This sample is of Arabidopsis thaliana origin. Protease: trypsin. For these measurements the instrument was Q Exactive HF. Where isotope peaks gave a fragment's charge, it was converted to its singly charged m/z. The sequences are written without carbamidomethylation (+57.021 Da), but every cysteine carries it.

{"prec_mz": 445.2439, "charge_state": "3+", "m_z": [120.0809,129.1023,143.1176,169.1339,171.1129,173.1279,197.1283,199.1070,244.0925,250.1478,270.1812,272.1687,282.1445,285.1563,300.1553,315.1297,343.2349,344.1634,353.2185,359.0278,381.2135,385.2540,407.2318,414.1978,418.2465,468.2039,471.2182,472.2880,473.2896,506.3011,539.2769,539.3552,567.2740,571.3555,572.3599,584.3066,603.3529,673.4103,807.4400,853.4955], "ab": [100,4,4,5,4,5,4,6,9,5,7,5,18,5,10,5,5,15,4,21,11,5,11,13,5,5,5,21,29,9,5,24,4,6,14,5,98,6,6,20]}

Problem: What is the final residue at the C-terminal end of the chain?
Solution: K, lysine.

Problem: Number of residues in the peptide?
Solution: Residues: 12.

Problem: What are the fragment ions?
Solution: 120.0809 F immonium, 603.3529 y_5, 539.3552 y_5-CH4SO, 282.1445 int. EIG-H2O, 344.1634 int. PVM[Oxidation], 414.1978 b_4, 407.2318 y_3, 300.1553 int. EIG, 506.3011 y_4, 244.0925 int. NE, 807.4400 y_7, 315.1297 int. ANE, 169.1339 int. PV-CO, 584.3066 b_6, 285.1563 b_3, 343.2349 y_3-CH4SO, 129.1023 y_1-H2O, 567.2740 b_6-NH3, 171.1129 b_2, 197.1283 int. PV, 143.1176 a_2

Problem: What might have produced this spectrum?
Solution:
1. VANEIGFPVM[Oxidation]IK	high

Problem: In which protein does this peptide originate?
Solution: Biotin carboxylase, chloroplastic (CAC2, O04983), residues 219 to 230; number of other genes with the same peptide: 4.

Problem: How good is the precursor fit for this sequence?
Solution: Calculated m/z: 445.2443; error: -1.0 ppm.